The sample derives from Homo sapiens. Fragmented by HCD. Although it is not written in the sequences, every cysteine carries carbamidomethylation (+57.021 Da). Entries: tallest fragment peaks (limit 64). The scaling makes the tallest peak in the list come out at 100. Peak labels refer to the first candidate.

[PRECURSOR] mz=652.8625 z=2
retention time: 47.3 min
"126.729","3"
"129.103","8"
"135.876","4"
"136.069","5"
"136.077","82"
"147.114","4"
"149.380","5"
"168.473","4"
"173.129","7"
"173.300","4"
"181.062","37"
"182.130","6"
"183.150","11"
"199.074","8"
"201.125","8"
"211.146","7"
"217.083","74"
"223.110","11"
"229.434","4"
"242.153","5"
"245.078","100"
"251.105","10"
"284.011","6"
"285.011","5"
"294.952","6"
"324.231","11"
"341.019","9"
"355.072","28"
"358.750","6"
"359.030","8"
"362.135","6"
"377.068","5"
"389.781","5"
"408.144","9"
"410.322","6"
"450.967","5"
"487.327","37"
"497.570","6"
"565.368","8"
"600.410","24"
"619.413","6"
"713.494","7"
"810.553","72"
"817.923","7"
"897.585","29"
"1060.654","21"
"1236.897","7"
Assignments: 147.114 is y1 +K; 487.327 is y4 +LQV; 600.410 is y5 +L; 713.494 is y6 +L; 810.553 is y7 +P; 897.585 is y8 +S; 1060.654 is y9 +Y; 245.078 is b2 +DE; 408.144 is b3 +Y; 129.103 is y1-H2O; 217.083 is a2; 183.150 is PL-CO internal; 211.146 is PL internal; 223.110 is YS-CO internal; 242.153 is LQ internal; 251.105 is YS internal; 324.231 is PLL internal; 136.077 is Imm-Y
Best hit: DEYSPLLLQVK 99%
Modified residues: none
Formula: C60H97N13O19
Error: +6.2 ppm
Observed mass: 1303.710 Da
Order not shown by the fragments: D1-E2, L8-V10